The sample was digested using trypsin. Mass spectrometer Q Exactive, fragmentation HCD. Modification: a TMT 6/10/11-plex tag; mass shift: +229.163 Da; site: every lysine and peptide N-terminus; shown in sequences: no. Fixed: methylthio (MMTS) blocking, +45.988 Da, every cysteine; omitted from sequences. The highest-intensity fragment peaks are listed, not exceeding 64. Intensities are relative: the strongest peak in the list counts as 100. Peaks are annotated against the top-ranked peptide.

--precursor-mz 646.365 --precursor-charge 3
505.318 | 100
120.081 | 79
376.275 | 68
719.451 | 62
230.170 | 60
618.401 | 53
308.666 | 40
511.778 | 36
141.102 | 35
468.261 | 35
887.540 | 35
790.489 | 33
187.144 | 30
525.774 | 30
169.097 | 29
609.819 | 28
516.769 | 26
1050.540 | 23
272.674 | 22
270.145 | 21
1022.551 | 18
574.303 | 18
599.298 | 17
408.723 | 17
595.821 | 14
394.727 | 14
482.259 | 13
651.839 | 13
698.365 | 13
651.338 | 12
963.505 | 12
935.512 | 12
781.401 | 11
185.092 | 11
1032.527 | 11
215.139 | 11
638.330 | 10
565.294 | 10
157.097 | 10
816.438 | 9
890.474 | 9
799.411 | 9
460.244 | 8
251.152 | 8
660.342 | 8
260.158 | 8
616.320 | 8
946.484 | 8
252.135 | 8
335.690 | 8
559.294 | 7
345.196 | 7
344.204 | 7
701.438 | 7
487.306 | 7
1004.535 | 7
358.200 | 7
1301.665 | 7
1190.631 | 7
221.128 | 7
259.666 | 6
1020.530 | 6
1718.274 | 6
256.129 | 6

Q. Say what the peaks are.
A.
m/z 376.275: y1+
m/z 505.318: y2+
m/z 618.401: y3+
m/z 719.451: y4+
m/z 790.489: y5+
m/z 887.540: y6+
m/z 345.196: b1+
m/z 251.152: b2++
m/z 616.320: b3+
m/z 308.666: b3++
m/z 358.200: b4++
m/z 816.438: b5+
m/z 408.723: b5++
m/z 963.505: b6+
m/z 482.259: b6++
m/z 1050.540: b7+
m/z 525.774: b7++
m/z 574.303: b8++
m/z 609.819: b9++
m/z 660.342: b10++
m/z 781.401: b12++
m/z 487.306: y2-H2O+
m/z 701.438: y4-H2O+
m/z 599.298: b3-NH3+
m/z 698.365: b4-NH3+
m/z 799.411: b5-NH3+
m/z 946.484: b6-NH3+
m/z 1032.527: b7-H2O+
m/z 516.769: b7-H2O++
m/z 565.294: b8-H2O++
m/z 1301.665: b10-H2O+
m/z 651.338: b10-H2O++
m/z 935.512: a6+
m/z 1022.551: a7+
m/z 141.102: internal PA-CO
m/z 157.097: internal SP-CO
m/z 169.097: internal PA
m/z 185.092: internal SP
m/z 187.144: internal TI-CO
m/z 215.139: internal TI
m/z 252.135: internal PAT-H2O
m/z 256.129: internal SPA
m/z 270.145: internal PAT
m/z 120.081: imm(F)
m/z 230.170: intact tag
m/z 651.839: b10-H2O++ M+1

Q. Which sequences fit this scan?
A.
1) DRDVTFSPATIEK (99%)